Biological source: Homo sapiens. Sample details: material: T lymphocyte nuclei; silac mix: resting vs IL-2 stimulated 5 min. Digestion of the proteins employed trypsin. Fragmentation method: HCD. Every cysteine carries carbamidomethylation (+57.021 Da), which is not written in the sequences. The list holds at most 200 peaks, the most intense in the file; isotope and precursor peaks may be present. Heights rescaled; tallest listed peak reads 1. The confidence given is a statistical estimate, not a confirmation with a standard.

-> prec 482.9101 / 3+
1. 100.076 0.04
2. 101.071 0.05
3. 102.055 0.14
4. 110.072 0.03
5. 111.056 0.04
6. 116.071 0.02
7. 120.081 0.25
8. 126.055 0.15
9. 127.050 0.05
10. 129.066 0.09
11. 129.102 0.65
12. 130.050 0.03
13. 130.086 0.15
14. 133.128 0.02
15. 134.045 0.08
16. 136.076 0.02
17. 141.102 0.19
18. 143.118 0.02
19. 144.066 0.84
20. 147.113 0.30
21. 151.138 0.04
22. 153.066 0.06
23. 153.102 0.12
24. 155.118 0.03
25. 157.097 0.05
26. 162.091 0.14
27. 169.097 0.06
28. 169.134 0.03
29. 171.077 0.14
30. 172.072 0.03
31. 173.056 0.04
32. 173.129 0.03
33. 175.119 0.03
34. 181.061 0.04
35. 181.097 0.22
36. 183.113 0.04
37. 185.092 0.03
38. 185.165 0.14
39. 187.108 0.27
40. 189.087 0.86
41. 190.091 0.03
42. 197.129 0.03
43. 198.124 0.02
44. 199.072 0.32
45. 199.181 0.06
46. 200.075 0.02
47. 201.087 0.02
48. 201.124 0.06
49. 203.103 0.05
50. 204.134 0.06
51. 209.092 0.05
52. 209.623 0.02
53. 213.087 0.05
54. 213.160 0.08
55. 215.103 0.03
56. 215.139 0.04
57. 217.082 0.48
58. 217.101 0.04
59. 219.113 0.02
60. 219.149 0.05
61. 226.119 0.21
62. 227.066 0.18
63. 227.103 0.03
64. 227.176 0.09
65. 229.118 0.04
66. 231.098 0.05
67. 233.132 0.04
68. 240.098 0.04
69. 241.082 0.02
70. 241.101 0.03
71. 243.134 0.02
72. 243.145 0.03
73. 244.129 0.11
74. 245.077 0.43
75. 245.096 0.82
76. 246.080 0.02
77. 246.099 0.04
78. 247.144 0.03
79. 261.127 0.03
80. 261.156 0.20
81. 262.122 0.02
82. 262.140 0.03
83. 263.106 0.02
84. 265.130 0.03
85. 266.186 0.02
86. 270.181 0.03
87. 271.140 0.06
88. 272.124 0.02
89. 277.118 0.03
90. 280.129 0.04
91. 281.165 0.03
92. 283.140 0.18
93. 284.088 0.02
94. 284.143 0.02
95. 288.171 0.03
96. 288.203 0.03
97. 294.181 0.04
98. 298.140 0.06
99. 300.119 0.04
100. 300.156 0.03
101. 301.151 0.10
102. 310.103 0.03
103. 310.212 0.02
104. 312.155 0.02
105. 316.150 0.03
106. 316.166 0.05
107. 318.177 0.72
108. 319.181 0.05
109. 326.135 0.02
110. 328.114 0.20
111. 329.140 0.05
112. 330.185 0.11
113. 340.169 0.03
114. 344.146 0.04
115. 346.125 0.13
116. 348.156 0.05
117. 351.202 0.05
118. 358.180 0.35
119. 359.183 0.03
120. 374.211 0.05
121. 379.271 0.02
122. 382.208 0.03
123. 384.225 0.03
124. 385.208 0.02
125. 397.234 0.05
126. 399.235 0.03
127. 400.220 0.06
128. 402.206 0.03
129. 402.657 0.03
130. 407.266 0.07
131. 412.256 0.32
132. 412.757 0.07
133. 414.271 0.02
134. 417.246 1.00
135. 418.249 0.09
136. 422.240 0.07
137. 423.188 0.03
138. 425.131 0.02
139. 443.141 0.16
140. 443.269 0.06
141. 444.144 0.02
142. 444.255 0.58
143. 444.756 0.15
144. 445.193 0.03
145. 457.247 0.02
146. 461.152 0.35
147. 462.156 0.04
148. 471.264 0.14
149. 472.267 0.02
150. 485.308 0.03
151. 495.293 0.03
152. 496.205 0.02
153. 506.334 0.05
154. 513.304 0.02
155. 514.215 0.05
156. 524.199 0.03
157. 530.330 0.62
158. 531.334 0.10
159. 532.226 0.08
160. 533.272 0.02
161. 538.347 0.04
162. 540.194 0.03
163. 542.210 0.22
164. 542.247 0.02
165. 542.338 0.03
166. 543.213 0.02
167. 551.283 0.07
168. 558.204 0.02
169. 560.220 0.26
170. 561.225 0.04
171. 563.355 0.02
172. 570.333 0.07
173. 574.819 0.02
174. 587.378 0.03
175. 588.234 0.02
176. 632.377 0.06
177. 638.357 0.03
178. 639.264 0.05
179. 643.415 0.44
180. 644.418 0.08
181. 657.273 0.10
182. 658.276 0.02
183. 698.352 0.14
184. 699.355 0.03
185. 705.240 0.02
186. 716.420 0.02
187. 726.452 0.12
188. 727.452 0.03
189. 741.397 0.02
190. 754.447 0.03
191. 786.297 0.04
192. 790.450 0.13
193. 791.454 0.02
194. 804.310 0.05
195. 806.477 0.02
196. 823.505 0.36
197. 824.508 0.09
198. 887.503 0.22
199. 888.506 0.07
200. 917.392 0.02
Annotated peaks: 102.055 Imm-E | 129.102 y1-H2O | 130.086 y1-NH3 | 147.113 y1 | 157.097 int(VG) | 169.134 int(VP-CO) | 172.072 int(GN) | 185.165 int(LV-CO) | 187.108 int(DV-CO) | 189.087 a2 | 190.091 a2 13C | 197.129 int(VP) | 199.072 b2-H2O | 199.181 int(IL-CO) | 200.075 b2-H2O 13C | 203.103 int(TE-CO) | 213.087 int(TE-H2O) | 213.160 int(LV) | 215.103 int(DV) | 217.082 b2 | 217.101 int(PM[Oxidation]-CO) | 227.066 int(ED-H2O) | 227.176 int(IL) | 231.098 int(TE) | 233.132 int(M[Oxidation]I-CO) | 243.145 y2-H2O | 244.129 y2-NH3 | 245.077 int(ED) | 245.096 int(PM[Oxidation]) | 246.080 int(ED) 13C | 246.099 int(PM[Oxidation]) 13C | 261.127 int(M[Oxidation]I) | 261.156 y2 | 270.181 int(LVG) | 271.140 int(VGN) | 301.151 y3-NH3 | 312.155 int(DVP) | 318.177 y3 | 319.181 y3 13C | 326.135 int(EDV-H2O) | 328.114 b3-H2O | 344.146 int(EDV) | 346.125 b3 | 358.180 int(PM[Oxidation]I) | 359.183 int(PM[Oxidation]I) 13C | 374.211 int(M[Oxidation]IL) | 384.225 int(LVGN) | 399.235 y4-H2O | 400.220 y4-NH3 | 412.256 y8-CH4SO²⁺ | 412.757 y8-CH4SO²⁺ 13C | 417.246 y4 | 418.249 y4 13C | 443.141 b4-H2O | 444.144 b4-H2O 13C | 444.255 y8²⁺ | 444.756 y8²⁺ 13C | 445.193 int(TEDV) | 457.247 int(VPM[Oxidation]I) | 461.152 b4 | 462.156 b4 13C | 471.264 int(PM[Oxidation]IL) | 472.267 int(PM[Oxidation]IL) 13C | 513.304 y5-NH3 | 530.330 y5 | 531.334 y5 13C | 532.226 a5 | 542.210 b5-H2O | 543.213 b5-H2O 13C | 560.220 b5 | 561.225 b5 13C | 570.333 int(PM[Oxidation]ILV) | 639.264 b6-H2O | 643.415 y6 | 644.418 y6 13C | 657.273 b6 | 658.276 b6 13C | 726.452 y7-CH4SO | 727.452 y7-CH4SO 13C | 786.297 b7-H2O | 790.450 y7 | 791.454 y7 13C | 804.310 b7 | 823.505 y8-CH4SO | 824.508 y8-CH4SO 13C | 887.503 y8 | 888.506 y8 13C | 917.392 b8
Sequence: DTEDVPM[Oxidation]ILVGNK - near certain
Modifications: oxidation on M7; Mass error: +0.9 ppm; Intensity explained: 69%; Backbone bonds with an ion: 11 of 12; Protein's organism: Homo sapiens; Observed mass: 1445.708 Da